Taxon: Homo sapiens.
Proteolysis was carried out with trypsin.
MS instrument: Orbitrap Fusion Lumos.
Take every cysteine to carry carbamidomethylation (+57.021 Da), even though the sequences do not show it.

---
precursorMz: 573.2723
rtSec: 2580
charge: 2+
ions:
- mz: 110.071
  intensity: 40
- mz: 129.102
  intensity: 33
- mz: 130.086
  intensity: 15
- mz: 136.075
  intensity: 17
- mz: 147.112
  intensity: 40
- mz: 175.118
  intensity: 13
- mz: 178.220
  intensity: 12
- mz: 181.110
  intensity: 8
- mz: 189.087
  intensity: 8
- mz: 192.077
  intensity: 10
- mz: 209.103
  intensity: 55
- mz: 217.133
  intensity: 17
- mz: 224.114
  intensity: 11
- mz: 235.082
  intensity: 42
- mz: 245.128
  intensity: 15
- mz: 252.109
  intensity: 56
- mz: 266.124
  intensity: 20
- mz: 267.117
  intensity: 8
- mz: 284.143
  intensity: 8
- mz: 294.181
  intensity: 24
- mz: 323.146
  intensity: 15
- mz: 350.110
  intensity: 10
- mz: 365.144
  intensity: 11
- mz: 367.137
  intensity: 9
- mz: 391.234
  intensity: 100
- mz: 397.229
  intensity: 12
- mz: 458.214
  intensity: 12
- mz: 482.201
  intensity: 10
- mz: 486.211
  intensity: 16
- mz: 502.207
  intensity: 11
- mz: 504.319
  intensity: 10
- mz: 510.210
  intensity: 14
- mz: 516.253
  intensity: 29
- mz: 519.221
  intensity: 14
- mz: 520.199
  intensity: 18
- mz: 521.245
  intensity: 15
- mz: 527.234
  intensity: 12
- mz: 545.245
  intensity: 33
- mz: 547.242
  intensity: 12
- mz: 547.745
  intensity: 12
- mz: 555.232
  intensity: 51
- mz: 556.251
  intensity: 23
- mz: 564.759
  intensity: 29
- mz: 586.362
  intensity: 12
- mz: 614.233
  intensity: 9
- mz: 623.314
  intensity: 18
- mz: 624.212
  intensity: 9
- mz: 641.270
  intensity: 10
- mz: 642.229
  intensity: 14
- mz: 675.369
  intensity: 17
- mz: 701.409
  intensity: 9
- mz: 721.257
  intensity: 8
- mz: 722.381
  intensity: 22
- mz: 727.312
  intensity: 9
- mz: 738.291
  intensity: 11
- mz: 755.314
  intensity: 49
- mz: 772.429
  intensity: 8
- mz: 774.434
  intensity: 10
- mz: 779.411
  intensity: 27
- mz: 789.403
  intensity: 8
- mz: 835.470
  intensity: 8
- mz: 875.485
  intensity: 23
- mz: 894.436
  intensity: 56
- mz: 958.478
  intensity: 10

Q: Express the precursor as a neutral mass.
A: First m/z − 1.00728, then × 2: 1144.530 Da.

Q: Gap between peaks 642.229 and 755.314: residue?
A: The match is leucine or isoleucine (L/I): gap 113.085, residue mass 113.084.

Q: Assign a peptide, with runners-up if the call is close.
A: NHN[Deamidated]GSMLPFK [99%]

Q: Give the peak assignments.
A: 147.11 y1; 294.18 y2; 391.23 y3; 504.32 y4; 779.41 y7; 894.44 y8; 516.25 y9++; 252.11 b2; 367.14 b3; 642.23 b6; 755.31 b7; 129.10 y1-H2O; 130.09 y1-NH3; 235.08 b2-NH3; 350.11 b3-NH3; 624.21 b6-H2O; 738.29 b7-NH3; 224.11 a2; 614.23 a6; 564.76 precursor-NH3++; 217.13 int. PF-CO; 245.13 int. PF; 110.07 immonium H

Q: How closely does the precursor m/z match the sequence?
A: The calculated m/z equals 573.2740; accordingly, the error equals -3.0 ppm.

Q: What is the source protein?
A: 1-acyl-sn-glycerol-3-phosphate acyltransferase alpha (AGPAT1, Q99943), residues 182 to 191.

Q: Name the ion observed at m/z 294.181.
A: m/z 294.181 = y2; the last 2 residues (FK), charge 1+.

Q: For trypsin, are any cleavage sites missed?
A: No, none.